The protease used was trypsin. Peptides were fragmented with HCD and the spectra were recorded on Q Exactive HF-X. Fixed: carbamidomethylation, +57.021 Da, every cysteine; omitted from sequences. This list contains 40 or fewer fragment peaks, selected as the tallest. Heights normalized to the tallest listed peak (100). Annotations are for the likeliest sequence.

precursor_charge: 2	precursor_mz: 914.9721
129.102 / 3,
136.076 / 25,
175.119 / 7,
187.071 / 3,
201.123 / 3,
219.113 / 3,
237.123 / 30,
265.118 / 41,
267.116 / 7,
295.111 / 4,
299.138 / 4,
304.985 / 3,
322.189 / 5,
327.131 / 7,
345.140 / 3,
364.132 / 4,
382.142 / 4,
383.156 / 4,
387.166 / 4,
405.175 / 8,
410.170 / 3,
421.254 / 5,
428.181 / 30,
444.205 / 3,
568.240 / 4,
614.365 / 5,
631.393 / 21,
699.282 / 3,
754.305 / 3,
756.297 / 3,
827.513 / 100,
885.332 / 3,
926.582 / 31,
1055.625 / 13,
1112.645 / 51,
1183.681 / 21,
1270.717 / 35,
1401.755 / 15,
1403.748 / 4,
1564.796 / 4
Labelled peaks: 175.119 y1, 322.189 y2, 421.254 y3, 631.393 y5, 827.513 y7, 926.582 y8, 1055.625 y9, 1112.645 y10, 1183.681 y11, 1270.717 y12, 1401.755 y13, 265.118 b2, 428.181 b3, 614.365 y5-17, 410.170 b3-18, 699.282 b6-18, 756.297 b7-18, 237.123 a2, 187.071 int. GE, 267.116 int. YM-28, 295.111 int. YM, 299.138 int. YY-28, 327.131 int. YY, 345.140 int. SAGE, 364.132 int. YMS-18, 382.142 int. YMS, 136.076 imm(Y)
Top hit: TYYMSAGEVPVPIVFR, confident
Chemical formula: C86H129N19O23S; Theoretical neutral mass: 1827.9229 Da; Precursor mass error: +3.7 ppm; Intensity explained: 91%; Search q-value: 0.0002